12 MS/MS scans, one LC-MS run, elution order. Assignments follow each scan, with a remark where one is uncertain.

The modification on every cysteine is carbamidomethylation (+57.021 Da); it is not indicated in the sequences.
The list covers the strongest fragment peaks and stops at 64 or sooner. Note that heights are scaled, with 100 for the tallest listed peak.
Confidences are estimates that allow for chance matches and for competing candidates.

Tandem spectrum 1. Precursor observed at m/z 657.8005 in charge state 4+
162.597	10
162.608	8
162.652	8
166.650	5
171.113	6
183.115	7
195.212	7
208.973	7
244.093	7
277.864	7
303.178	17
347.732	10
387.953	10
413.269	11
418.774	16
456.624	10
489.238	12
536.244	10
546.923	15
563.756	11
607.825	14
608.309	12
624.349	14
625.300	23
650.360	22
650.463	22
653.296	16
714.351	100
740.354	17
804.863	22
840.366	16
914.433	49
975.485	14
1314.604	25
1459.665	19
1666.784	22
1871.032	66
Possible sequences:
- QDEVKQEYEETPTHAEPQGEQR (confidence 90%)
Bond coverage: 8 of 21; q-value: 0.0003
Fragment matches: b2 (244.093), y2 (303.178), y4 (489.238), internal PTHAE (536.244), y11++ (625.300), precursor-H2O++++ (653.296), y6 (714.351), y13++ (740.354), y14++ (804.863), b7-NH3 (840.366), y8 (914.433)

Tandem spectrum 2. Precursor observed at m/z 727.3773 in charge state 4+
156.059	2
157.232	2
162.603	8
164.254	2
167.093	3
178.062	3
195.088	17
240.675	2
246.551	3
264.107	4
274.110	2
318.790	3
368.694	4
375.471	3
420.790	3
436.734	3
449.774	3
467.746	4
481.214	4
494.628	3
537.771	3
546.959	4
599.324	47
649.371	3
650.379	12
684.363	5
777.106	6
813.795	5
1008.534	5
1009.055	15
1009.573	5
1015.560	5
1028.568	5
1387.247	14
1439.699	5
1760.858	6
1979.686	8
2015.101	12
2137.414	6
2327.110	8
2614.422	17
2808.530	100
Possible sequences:
- GHSAQIAKPIRPGQPPVAS[Phospho]PTHPNVNR (confidence 90%)
Bond coverage: 5 of 26; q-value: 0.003
Fragment matches: a2 (167.093), b2 (195.088), b3-H2O (264.107), y6++ (368.694), b9-H2O++ (436.734), y8++ (467.746), b5 (481.214), y10-H3PO4++ (537.771), y5 (599.324), y13-H3PO4++ (684.363), y19-H3PO4++ (1008.534), y25-H3PO4 (2614.422)

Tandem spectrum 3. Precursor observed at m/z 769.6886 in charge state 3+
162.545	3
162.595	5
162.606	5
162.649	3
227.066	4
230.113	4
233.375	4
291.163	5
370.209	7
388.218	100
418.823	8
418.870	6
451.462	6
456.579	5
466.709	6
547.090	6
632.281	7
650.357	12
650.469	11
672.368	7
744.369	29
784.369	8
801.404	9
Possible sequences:
- NKECLVSSSGNDNTENGLPGSK (confidence 60%)
- anything else (confidence 40%)
Fragment matches: y3 (291.163), y4-H2O (370.209), y4 (388.218), y7 (672.368), b6 (744.369), y8-NH3 (784.369), y8 (801.404)

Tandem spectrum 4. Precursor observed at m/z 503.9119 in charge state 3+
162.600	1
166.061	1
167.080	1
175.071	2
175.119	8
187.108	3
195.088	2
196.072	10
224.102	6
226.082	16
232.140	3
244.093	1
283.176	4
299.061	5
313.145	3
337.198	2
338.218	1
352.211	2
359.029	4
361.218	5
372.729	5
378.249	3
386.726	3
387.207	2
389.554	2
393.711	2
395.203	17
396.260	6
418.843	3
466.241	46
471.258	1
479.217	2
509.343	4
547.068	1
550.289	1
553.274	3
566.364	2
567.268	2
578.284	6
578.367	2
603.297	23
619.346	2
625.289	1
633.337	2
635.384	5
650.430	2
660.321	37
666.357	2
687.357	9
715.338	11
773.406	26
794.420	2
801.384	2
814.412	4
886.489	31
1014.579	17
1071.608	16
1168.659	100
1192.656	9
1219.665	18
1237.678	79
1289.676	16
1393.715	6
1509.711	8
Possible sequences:
- SSS[Phospho]PGKLLGHAYGR (confidence 98%)
Bond coverage: 12 of 13; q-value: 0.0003
Fragment matches: b2 (175.071), y1 (175.119), internal GH (195.088), y2 (232.140), b3-H3PO4 (244.093), internal PGK (283.176), y7++ (387.207), y3 (395.203), internal PGKL (396.260), y4 (466.241), internal PGKLL (509.343), internal PGKLLG (566.364), y5 (603.297), y12-H3PO4++ (619.346), y6 (660.321), y7 (773.406), y8 (886.489), y9 (1014.579), y10 (1071.608), y11 (1168.659), y12-H3PO4 (1237.678), precursor (1509.711)

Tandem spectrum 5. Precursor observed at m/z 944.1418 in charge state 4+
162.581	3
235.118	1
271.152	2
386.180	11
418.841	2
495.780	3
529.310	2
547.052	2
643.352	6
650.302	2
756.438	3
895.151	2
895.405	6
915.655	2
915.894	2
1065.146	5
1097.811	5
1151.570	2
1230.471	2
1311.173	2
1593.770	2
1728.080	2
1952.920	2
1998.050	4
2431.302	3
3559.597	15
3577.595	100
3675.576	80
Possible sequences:
- GGRDPGHYS[Phospho]EDEDS[Phospho]DTEEYREAKPHINPVTGR (confidence 15%)
- GGRDPGHYS[Phospho]EDEDSDT[Phospho]EEYREAKPHINPVTGR (confidence 10%)
- GGRDPGHY[Phospho]S[Phospho]EDEDSDTEEYREAKPHINPVTGR (confidence 5%)
- GGRDPGHYS[Phospho]EDEDSDTEEY[Phospho]REAKPHINPVTGR (confidence 5%)
- anything else (confidence 65%)
Too few site-determining ions to place the modification firmly.
Fragment matches, assuming the first: b3 (271.152), b4 (386.180), y9++ (495.780), y5 (529.310), y6 (643.352), y7 (756.438)

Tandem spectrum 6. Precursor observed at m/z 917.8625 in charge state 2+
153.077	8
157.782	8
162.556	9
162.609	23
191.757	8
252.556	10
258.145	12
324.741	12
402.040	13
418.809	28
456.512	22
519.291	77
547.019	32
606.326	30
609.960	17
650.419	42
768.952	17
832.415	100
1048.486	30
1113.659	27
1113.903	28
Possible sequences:
- TM[Oxidation]S[Phospho]NEQESPESPFQK (confidence 35%)
- T[Phospho]M[Oxidation]SNEQESPESPFQK (confidence 35%)
- TM[Oxidation]SNEQES[Phospho]PESPFQK (confidence 25%)
Too few site-determining ions to place the modification firmly.
Fragment matches, assuming the first: y2-NH3 (258.145), y4 (519.291), y5 (606.326), y7 (832.415), y9 (1048.486)

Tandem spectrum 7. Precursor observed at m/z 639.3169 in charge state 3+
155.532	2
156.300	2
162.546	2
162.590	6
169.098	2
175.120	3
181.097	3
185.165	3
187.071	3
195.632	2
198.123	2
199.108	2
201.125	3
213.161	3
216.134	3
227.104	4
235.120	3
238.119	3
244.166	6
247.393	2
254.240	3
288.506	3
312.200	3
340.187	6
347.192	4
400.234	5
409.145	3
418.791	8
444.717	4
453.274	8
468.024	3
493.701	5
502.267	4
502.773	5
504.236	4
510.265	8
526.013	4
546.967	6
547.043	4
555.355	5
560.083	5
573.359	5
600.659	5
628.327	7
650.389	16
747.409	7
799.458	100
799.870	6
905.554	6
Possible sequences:
- KSSTGDGKY[Phospho]LPELLAEK (confidence 35%)
- KSS[Phospho]TGDGKYLPELLAEK (confidence 20%)
- KSST[Phospho]GDGKYLPELLAEK (confidence 10%)
- anything else (confidence 35%)
Too few site-determining ions to place the modification firmly.
Fragment matches, assuming the first: b2-H2O (198.123), b2-NH3 (199.108), b2 (216.134), internal PE (227.104), internal LPE (340.187), y3 (347.192), y7++ (400.234), internal LPEL (453.274), b9-H2O++ (493.701), y5-H2O (555.355), y5 (573.359), y7 (799.458)

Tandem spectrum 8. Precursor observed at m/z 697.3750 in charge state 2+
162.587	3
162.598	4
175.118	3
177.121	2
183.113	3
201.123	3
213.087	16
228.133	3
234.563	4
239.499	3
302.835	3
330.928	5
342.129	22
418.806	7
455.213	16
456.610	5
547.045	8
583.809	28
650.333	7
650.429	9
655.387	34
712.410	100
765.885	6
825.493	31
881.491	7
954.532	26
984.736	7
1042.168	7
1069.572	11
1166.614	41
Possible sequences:
- LNPDELGPQALAR (confidence 99%)
Bond coverage: 7 of 12; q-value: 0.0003
Fragment matches: y1 (175.118), internal PD (213.087), b2 (228.133), internal PDE (342.129), internal PDEL (455.213), y11++ (583.809), y6 (655.387), y7 (712.410), y8 (825.493), y9 (954.532), y10 (1069.572), y11 (1166.614)

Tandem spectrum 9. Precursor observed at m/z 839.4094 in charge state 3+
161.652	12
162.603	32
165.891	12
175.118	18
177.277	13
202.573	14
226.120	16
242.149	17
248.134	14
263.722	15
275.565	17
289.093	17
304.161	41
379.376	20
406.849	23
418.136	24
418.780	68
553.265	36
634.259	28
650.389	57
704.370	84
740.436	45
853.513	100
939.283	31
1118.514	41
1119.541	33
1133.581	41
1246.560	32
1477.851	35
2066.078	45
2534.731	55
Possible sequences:
- LREVELLCQEQGQDNGPFVER (confidence 90%)
Bond coverage: 6 of 20; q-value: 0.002
Fragment matches: y1 (175.118), y2 (304.161), internal CQE (418.136), y6 (704.370), b6 (740.436), b7 (853.513), y10 (1118.514)

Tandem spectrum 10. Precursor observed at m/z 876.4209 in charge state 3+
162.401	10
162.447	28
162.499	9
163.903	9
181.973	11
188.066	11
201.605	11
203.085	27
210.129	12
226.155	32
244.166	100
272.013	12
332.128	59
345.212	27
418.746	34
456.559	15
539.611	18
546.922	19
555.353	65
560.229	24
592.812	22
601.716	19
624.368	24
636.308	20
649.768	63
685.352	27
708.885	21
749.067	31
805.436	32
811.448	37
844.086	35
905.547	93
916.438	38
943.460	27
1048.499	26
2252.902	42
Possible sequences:
- MAEVELKDVAGKDAS[Phospho]PAIS[Phospho]PLTPK (confidence 90%)
Bond coverage: 7 of 23; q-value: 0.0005
Fragment matches: b2 (203.085), y2-H2O (226.155), y2 (244.166), b3 (332.128), y3 (345.212), y5 (555.353), b5 (560.229), y6-H3PO4 (624.368), y9-H3PO4 (905.547), b8 (916.438)

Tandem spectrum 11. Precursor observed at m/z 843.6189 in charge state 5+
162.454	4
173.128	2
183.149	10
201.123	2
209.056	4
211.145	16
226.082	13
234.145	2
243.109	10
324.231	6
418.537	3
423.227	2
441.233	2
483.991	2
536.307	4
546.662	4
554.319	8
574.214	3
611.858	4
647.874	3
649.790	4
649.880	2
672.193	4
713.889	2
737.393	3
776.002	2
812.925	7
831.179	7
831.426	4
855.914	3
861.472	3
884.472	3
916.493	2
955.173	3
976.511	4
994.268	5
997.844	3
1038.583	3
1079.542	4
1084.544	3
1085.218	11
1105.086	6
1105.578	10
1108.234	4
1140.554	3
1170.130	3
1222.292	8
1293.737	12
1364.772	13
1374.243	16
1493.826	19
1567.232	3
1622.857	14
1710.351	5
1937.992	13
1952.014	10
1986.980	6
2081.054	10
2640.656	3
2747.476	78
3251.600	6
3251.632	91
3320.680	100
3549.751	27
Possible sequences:
- NQPLITEPS[Phospho]YEDPALEKKETEVEEAAAIIAQRPSNPR (confidence 85%)
- anything else (confidence 15%)
Bond coverage: 14 of 36
Fragment matches: internal PL-CO (183.149), internal PL (211.145), b2-NH3 (226.082), b2 (243.109), internal PLI (324.231), internal ITEP (441.233), internal PLITE (554.319), y11++ (611.858), internal PS[Phospho]YED (672.193), y16++ (861.472), y25+++ (916.493), y18++ (976.511), y27+++ (997.844), y9 (1038.583), y20++ (1105.086), y12 (1293.737), y13 (1364.772), y25++ (1374.243), y14 (1493.826), y15 (1622.857), y34++ (1937.992), y18 (1952.014), y19 (2081.054), y25 (2747.476), y30-H3PO4 (3320.680)

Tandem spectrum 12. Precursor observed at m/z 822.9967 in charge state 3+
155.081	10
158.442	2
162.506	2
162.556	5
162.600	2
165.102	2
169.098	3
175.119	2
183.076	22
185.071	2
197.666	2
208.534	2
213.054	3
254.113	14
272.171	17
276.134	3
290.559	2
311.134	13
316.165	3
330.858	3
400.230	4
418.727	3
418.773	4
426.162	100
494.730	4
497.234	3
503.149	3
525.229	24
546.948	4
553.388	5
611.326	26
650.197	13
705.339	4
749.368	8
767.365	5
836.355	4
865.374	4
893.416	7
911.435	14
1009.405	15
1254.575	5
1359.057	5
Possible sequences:
- [Acetyl]-S[Phospho]AAGDVPAFFQNMGSSS[Phospho]PNQPR (confidence 80%)
- [Acetyl]-S[Phospho]AAGDVPAFFQNMGSS[Phospho]SPNQPR (confidence 15%)
Too few site-determining ions to place the modification firmly.
Fragment matches, assuming the first: internal PA (169.098), y1 (175.119), b2-H3PO4 (183.076), b3-H3PO4 (254.113), y2 (272.171), internal FQ (276.134), b4-H3PO4 (311.134), internal PAF (316.165), y3 (400.230), b5-H3PO4 (426.162), b6-H3PO4 (525.229), y5 (611.326), internal PAFFQN (705.339), y9-H3PO4 (911.435), y9 (1009.405)

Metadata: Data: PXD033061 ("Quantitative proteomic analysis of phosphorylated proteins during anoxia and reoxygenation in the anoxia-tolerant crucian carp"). Derived from Carassius carassius. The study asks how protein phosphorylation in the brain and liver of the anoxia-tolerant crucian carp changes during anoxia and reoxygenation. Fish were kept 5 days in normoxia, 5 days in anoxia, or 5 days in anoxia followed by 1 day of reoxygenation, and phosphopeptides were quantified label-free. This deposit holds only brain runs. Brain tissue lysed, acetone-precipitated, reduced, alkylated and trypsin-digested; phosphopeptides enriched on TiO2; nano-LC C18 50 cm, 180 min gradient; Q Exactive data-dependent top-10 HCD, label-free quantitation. Experimental condition: material: brain; extract: phosphopeptides (TiO2 enrichment). Cleavage enzyme: trypsin. Source instrument: Q Exactive.